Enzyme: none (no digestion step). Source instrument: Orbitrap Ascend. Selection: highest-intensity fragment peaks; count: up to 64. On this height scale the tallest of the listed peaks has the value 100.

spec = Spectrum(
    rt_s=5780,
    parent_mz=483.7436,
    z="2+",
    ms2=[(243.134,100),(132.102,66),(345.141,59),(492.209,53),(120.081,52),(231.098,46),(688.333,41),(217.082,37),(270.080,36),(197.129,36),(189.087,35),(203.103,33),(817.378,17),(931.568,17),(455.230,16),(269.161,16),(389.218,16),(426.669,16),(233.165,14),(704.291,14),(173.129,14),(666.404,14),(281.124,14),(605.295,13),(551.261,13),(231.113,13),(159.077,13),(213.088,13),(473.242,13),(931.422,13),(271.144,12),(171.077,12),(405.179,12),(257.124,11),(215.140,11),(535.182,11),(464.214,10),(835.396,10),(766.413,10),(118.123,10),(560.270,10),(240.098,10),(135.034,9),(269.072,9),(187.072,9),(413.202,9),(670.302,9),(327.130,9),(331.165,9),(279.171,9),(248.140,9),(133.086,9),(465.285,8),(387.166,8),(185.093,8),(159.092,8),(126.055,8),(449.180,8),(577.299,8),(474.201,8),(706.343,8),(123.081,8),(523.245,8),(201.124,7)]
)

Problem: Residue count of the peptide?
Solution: A total of 8 residues.

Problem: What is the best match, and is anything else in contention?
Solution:
* SEQFLTEL (0.99)

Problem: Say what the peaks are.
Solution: 120.081 -> immonium F, 132.102 -> y1, 189.087 -> a2, 197.129 -> int LT-H2O, 203.103 -> int TE-CO, 213.088 -> int TE-H2O, 215.140 -> int LT, 217.082 -> b2, 231.098 -> int TE, 243.134 -> y2-H2O, 327.130 -> b3-H2O, 345.141 -> b3, 387.166 -> int EQF-H2O, 389.218 -> int QFL, 405.179 -> int EQF, 464.214 -> a4, 474.201 -> b4-H2O, 492.209 -> b4, 577.299 -> a5, 605.295 -> b5, 688.333 -> b6-H2O, 706.343 -> b6, 817.378 -> b7-H2O